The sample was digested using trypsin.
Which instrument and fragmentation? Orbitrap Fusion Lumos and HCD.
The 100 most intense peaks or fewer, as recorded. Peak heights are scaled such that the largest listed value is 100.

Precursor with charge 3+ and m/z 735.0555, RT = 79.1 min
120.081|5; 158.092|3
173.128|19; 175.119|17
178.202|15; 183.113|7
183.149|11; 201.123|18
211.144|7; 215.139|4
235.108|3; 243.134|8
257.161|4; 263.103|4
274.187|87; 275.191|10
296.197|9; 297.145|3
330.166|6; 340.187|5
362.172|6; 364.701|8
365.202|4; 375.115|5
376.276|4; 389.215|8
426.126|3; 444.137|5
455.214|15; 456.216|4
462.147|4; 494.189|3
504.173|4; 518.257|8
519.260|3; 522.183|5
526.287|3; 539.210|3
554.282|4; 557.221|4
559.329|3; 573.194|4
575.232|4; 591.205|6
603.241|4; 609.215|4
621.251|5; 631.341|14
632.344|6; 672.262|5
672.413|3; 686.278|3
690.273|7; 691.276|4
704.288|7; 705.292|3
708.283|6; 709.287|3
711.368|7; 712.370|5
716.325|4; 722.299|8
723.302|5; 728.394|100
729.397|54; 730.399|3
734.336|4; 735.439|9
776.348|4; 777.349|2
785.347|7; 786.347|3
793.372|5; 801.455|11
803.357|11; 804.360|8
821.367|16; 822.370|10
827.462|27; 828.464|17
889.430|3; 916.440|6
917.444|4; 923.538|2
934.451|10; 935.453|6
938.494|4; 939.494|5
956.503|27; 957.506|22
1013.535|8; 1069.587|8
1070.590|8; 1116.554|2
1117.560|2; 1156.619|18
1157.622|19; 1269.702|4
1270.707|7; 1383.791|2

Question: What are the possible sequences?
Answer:
- LSSGDDFVLLSLEVPLEDVR (0.99)

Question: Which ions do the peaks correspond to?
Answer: 120.081 [imm F], 158.092 [y(1)-NH3], 173.128 [a(2)], 175.119 [y(1)], 183.113 [b(2)-H2O], 183.149 [int. PL-CO], 201.123 [b(2)], 211.144 [int. PL], 215.139 [int. LE-CO], 235.108 [int. DF-CO], 243.134 [int. LE], 257.161 [y(2)-NH3], 263.103 [int. DF], 274.187 [y(2)], 275.191 [y(2) isotope], 330.166 [int. SLE], 340.187 [int. PLE], 362.172 [int. DFV], 364.701 [y(6)(2+)], 365.202 [y(6)(2+) isotope], 375.115 [int. SGDD], 389.215 [y(3)], 455.214 [int. PLED], 456.216 [int. PLED isotope], 518.257 [y(4)], 519.260 [y(4) isotope], 526.287 [y(9)-H2O(2+)], 554.282 [int. PLEDV], 557.221 [b(6)-H2O], 575.232 [b(6)], 631.341 [y(5)], 632.344 [y(5) isotope], 704.288 [b(7)-H2O], 705.292 [b(7)-H2O isotope], 711.368 [y(6)-NH3], 712.370 [y(6)-NH3 isotope], 722.299 [b(7)], 723.302 [b(7) isotope], 728.394 [y(6)], 729.397 [y(6) isotope], 730.399 [y(6) 2nd isotope], 793.372 [a(8)], 803.357 [b(8)-H2O], 804.360 [b(8)-H2O isotope], 821.367 [b(8)], 822.370 [b(8) isotope], 827.462 [y(7)], 828.464 [y(7) isotope], 916.440 [b(9)-H2O], 917.444 [b(9)-H2O isotope], 934.451 [b(9)], 935.453 [b(9) isotope], 938.494 [y(8)-H2O], 939.494 [y(8)-H2O isotope], 956.503 [y(8)], 957.506 [y(8) isotope], 1069.587 [y(9)], 1070.590 [y(9) isotope], 1116.554 [b(11)-H2O], 1117.560 [b(11)-H2O isotope], 1156.619 [y(10)], 1157.622 [y(10) isotope], 1269.702 [y(11)], 1270.707 [y(11) isotope]